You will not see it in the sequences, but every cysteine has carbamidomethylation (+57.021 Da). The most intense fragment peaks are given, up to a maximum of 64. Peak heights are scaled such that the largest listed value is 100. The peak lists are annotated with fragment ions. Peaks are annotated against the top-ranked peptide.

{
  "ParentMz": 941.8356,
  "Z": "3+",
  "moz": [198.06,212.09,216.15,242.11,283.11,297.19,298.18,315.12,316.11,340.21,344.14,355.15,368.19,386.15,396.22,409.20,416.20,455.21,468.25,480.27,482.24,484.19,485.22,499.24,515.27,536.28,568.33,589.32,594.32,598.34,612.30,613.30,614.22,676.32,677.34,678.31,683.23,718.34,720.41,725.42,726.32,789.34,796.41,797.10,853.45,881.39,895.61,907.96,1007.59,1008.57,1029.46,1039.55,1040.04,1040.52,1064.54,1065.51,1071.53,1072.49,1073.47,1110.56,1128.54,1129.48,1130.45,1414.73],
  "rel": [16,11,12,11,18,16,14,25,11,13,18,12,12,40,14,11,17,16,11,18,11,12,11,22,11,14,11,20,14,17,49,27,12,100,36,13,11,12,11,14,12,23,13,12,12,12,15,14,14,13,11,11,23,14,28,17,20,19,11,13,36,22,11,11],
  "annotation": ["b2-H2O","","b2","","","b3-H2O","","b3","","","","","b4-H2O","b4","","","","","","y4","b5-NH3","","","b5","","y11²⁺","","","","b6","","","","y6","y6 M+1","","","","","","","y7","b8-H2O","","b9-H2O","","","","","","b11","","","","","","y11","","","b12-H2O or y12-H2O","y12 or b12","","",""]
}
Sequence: NTVAIVTDGSAVLGLGNLGPGGALPVM(+15.99)EGK (confidence 0.90)
Modifications: oxidation on M27 | Calculated monoisotopic mass: 2822.4848 Da | Explained intensity: 41% | Bond coverage: 10 of 29 | Protein match: Malate dehydrogenase (Oxaloacetate decarboxylating) (Tery_3983, Q10XL6) | Residues: 141-170 | Neutral mass: 2822.485 Da

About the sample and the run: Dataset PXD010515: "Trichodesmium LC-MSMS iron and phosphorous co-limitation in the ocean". Sample from Trichodesmium erythraeum IMS101. Sample conditions: strain: IMS101. Enzymatic digestion was performed using trypsin. Instrument of acquisition: Orbitrap Fusion. Fragments were measured at unit resolution, so match them within 0.5 m/z.